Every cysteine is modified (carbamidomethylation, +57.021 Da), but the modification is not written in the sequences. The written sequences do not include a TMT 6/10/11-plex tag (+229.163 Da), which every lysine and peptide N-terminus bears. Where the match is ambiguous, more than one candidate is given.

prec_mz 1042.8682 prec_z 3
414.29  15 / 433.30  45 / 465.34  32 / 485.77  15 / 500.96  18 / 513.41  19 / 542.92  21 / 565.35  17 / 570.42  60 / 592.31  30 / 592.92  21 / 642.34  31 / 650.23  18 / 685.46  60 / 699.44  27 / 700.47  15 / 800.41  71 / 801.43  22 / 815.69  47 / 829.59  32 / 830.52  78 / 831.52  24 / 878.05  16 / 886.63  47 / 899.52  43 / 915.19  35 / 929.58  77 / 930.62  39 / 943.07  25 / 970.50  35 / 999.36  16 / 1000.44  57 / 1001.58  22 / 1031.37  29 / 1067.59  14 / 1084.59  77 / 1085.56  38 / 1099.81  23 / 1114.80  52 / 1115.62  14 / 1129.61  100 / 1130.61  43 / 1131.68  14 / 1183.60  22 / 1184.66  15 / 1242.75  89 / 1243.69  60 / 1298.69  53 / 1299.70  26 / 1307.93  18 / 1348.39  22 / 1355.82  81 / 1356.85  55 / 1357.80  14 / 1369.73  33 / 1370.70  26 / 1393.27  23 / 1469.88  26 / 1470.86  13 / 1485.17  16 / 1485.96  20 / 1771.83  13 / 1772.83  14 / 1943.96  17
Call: LAVEGMVAELINCQADVNAVDDHGK
Est. probability: 99%
Elemental formula: C127[13C]8H222N34[15N]2O44S2; Calculated mass: 3125.5891 Da; Precursor mass error: -2.0 ppm; Intensity explained: 86%; Bond coverage: 22 of 24; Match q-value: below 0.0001; From protein: Neurogenic locus notch homolog protein 2 (NOTCH2, Q04721); Protein positions: 1954-1978; Species: Homo sapiens
What each peak is: 1129.61 is b9, 1242.75 is b10, 1355.82 is b11, 830.52 is b6, 929.58 is b7, 1084.59 is y8, 800.41 is y5, 685.46 is y4, 570.42 is y3, 1243.69 is b10 13C, 1356.85 is b11 13C, 1298.69 is y10, 1114.80 is b19 2+, 815.69 is b13 2+, 886.63 is y14 2+, 433.30 is y2, 899.52 is y6, 1130.61 is b9 13C, 930.62 is b7 13C, 1085.56 is y8 13C, 970.50 is y7, 915.19 is b15 2+, 1369.73 is y11, 829.59 is y13 2+, 642.34 is b4, 592.31 is y9 2+, 699.44 is b5, 1370.70 is y11 13C, 1299.70 is y10 13C, 1469.88 is b12, 943.07 is y15 2+, 831.52 is b6 13C, 1099.81 is y18 2+, 801.43 is y5 13C, 1183.60 is y9, 542.92 is y8 2+, 513.41 is b3, 500.96 is b8 2+, 1307.93 is y22 2+, 1943.96 is b16, 565.35 is b9 2+, 999.36 is y16 2+, 700.47 is b5 13C, 414.29 is b2, 1184.66 is y9 13C, 485.77 is y7 2+, 1067.59 is y8-NH3, 1772.83 is y14 13C, 1470.86 is b12 13C, 1771.83 is y14

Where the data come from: Sample species: Homo sapiens. The study used BioID2 proximity labeling in intact cells to find proteins that selectively interact with the GTP-bound (active) form of Gαi1. Biotinylated proteins from cells expressing BioID2-tagged Gαi1 constructs, including a constitutively active mutant, were compared by TMT 10-plex quantitative proteomics. All conditions are multiplexed in one pooled, fractionated sample. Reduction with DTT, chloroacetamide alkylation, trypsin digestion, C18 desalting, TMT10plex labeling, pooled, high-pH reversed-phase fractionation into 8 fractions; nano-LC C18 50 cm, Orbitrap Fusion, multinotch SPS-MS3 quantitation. Digestion protease: trypsin. MS/MS on Orbitrap Fusion, fragmentation by CID. MS2 resolution: low (0.5 m/z tolerance).